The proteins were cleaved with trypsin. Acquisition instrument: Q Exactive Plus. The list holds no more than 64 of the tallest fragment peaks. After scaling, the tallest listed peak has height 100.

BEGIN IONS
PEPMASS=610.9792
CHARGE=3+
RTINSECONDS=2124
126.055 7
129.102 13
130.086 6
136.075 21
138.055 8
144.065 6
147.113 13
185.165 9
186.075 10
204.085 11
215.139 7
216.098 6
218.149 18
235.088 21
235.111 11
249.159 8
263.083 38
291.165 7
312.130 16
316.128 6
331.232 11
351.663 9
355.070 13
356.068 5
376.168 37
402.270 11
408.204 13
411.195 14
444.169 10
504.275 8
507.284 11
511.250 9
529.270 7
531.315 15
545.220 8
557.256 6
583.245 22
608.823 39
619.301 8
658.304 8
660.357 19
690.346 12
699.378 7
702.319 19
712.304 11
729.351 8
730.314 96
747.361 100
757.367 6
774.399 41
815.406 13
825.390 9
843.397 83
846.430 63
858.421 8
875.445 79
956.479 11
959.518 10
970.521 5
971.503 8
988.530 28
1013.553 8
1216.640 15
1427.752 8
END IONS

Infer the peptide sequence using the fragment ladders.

Charge 3+ and m/z 610.9792 put the neutral mass of the precursor at 1829.916 Da.

y-ion ladder, read starting at the C-terminus, from H2O plus a proton (19.018):
y1 147.113: +128.095 = K
y2 218.149: +71.036 = A
y3 331.232: +113.083 = L/I
y4 402.270: +71.038 = A
y5 531.315: +129.045 = E
y6 660.357: +129.042 = E
y7 774.399: +114.042 = N
y8 875.445: +101.046 = T
y9 988.530: +113.085 = L/I
Going from the last y ion to the whole peptide (MH+): 842.39 = an unresolved gap

b series | from N-terminus | start H+ (1.007):
b? 312.130: +311.123 = an unresolved gap
b? 411.195: +99.065 = V
b? 583.245: +172.050 = a gap consistent with D + G
b? 730.314: +147.069 = F
b? 843.397: +113.083 = L/I
b? 956.479: +113.082 = L/I

Together the steps give [gap 311.123]V[gap 172.050]FLLTNEEALAK, with each open stretch written as its mass. L is written for L/I.

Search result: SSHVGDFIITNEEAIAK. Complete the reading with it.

SSH weighs 311.123, for the gap of 311.123.
GD weighs 172.048, for the gap of 172.050.
The peptide's calculated mass is 1829.916 Da.

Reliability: 99%
Ions assigned:
- y1-H2O+, 129.102
- y1-NH3+, 130.086
- y1+, 147.113
- int IT, 215.139
- int TN, 216.098
- y2+, 218.149
- b3+, 312.130
- y3+, 331.232
- y4+, 402.270
- b4+, 411.195
- int NEEA, 444.169
- b10++, 529.270
- y5+, 531.315
- b6+, 583.245
- y6+, 660.357
- a7+, 702.319
- b7-H2O+, 712.304
- b7+, 730.314
- y7-NH3+, 757.367
- y7+, 774.399
- a8+, 815.406
- b8-H2O+, 825.390
- b8+, 843.397
- y8-NH3+, 858.421
- y8+, 875.445
- b9+, 956.479
- y9-H2O+, 970.521
- y9-NH3+, 971.503
- y9+, 988.530